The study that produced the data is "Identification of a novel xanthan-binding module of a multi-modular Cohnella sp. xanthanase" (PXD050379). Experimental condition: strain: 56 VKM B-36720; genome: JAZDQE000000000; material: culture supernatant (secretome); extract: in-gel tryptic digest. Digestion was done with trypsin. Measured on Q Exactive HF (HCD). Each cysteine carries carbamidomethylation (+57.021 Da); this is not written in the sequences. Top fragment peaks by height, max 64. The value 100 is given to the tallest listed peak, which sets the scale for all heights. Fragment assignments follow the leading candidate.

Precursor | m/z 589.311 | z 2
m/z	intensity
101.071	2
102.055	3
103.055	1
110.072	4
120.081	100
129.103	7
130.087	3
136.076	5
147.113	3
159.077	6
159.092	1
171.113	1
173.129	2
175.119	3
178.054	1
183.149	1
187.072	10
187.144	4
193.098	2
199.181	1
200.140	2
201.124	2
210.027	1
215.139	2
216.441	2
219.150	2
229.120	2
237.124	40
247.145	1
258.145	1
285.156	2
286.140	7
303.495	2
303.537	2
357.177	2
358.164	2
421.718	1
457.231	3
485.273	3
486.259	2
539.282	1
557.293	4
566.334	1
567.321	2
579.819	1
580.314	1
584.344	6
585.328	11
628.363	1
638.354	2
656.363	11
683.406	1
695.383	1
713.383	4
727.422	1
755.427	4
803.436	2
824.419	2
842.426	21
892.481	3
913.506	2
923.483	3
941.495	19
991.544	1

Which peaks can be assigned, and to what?
102.06 [E immonium]; 120.08 [F immonium]; 159.08 [a2]; 171.11 [internal AV]; 187.07 [b2]; 200.14 [internal AK]; 201.12 [internal VE-CO]; 219.15 [internal VF-CO]; 229.12 [internal VE]; 237.12 [y2]; 247.15 [internal VF]; 258.15 [a3]; 286.14 [b3]; 357.18 [b4]; 358.16 [internal VEE]; 421.72 [b8++]; 457.23 [internal VEEV]; 485.27 [b5]; 486.26 [internal KVEE]; 566.33 [b6-H2O]; 584.34 [b6]; 713.38 [b7]; 803.44 [y7-H2O]; 824.42 [b8-H2O]; 842.43 [b8]; 892.48 [y8]; 913.51 [a9]; 923.48 [b9-H2O]; 941.50 [b9]; 991.54 [y9]

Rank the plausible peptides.
DAVAKVEEVFA (almost certain)